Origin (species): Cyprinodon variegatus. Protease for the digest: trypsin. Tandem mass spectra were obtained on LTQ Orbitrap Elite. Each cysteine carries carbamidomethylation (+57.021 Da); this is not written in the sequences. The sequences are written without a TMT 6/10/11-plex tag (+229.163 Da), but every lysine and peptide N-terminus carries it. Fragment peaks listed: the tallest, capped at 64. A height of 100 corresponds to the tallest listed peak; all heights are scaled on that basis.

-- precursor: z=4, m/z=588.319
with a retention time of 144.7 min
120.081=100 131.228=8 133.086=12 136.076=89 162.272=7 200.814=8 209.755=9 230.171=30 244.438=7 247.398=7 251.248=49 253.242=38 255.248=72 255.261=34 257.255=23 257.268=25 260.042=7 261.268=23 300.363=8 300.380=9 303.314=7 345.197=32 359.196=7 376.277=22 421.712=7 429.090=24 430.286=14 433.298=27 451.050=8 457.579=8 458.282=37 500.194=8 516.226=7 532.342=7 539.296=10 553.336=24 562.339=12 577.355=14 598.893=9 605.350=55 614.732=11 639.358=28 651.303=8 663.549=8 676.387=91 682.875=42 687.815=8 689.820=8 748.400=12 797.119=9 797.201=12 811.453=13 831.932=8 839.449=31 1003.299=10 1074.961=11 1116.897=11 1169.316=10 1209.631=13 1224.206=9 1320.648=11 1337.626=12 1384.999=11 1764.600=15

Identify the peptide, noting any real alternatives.
DIFAYFSGDKDAEGK
Confidence: 99%

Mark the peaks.
imm(F) = 120.081, imm(Y) = 136.076, whole tag = 230.171, b1 = 345.197, y1 = 376.277, a2 = 430.286, y2 = 433.298, b2 = 458.282, y6^2+ = 553.336, y3 = 562.339, a3 = 577.355, b3 = 605.350, y8^2+ = 639.358, b4 = 676.387, y9^2+ = 682.875, y5 = 748.400, a5 = 811.453, b5 = 839.449

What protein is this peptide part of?
Thioredoxin domain-containing protein 17 (A0A3Q2EDQ0), residues 26 to 40.

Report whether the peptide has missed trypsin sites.
The count is 1, after K10.

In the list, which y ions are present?
y1, y2, y3, y5, y6, y8 and y9.

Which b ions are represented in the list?
b1, b2, b3, b4 and b5.